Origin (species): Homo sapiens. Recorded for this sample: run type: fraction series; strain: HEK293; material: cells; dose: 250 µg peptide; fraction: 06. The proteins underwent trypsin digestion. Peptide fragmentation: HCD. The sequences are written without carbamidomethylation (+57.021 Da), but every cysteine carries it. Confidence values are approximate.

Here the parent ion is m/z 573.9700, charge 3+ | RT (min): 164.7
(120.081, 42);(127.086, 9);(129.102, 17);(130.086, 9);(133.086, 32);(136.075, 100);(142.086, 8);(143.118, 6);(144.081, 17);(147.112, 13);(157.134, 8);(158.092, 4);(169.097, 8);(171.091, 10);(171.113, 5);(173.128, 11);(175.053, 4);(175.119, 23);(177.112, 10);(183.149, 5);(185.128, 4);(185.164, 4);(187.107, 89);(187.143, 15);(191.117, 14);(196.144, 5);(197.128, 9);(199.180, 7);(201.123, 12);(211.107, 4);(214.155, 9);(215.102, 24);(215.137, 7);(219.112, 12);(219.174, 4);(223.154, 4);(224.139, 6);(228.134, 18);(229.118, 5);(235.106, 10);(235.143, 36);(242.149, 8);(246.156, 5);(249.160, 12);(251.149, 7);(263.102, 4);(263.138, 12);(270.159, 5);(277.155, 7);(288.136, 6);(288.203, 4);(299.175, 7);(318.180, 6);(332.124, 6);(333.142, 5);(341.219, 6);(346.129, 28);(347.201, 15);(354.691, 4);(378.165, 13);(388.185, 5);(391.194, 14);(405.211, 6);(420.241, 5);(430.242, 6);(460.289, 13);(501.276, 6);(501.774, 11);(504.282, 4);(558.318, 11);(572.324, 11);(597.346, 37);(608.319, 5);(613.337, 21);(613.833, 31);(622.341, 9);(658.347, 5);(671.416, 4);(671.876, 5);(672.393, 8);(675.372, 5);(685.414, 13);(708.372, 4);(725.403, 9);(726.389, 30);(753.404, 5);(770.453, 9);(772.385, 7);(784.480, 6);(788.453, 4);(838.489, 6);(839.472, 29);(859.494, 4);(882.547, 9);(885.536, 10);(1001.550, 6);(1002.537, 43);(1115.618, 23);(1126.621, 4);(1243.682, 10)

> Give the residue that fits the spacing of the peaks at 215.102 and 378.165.
Gap: 163.063 | Match: tyrosine (Y) | Residue mass: 163.063

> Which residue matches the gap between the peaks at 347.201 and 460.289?
The separation is 113.088, consistent with leucine or isoleucine (L/I) at residue mass 113.084.

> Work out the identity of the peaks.
* 175.119 = y1
* 246.156 = y2
* 347.201 = y3
* 460.289 = y4
* 597.346 = y5
* 299.175 = y5^2+
* 726.389 = y6
* 839.472 = y7
* 420.241 = y7^2+
* 1002.537 = y8
* 501.774 = y8^2+
* 1115.618 = y9
* 558.318 = y9^2+
* 1243.682 = y10
* 622.341 = y10^2+
* 671.876 = y11^2+
* 753.404 = y12^2+
* 215.102 = b2
* 378.165 = b3
* 158.092 = y1-17
* 708.372 = y6-18
* 354.691 = y6-18^2+
* 613.337 = y10-18^2+
* 613.833 = y10-17^2+
* 187.107 = a2
* 187.143 = LT-28 internal
* 197.128 = LT-18 internal
* 214.155 = QL-28 internal
* 215.137 = LT internal
* 223.154 = HL-28 internal
* 228.134 = VQ internal
* 235.143 = VY-28 internal
* 242.149 = QL internal
* 249.160 = LY-28 internal
* 251.149 = HL internal
* 263.138 = VY internal
* 277.155 = LY internal
* 341.219 = VQL internal
* 391.194 = YVQ internal
* 405.211 = QLY internal
* 504.282 = YVQL internal
* 136.075 = Imm-Y

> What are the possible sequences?
DVYVQLYLQ(+0.98)HLTAR, almost certain, 99%

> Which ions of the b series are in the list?
b2 and b3.

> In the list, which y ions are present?
y1, y2, y3, y4, y5, y6, y7, y8, y9, y10, y11 and y12.

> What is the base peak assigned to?
The m/z 136.075 peak is Imm-Y, meaning the immonium ion of tyrosine.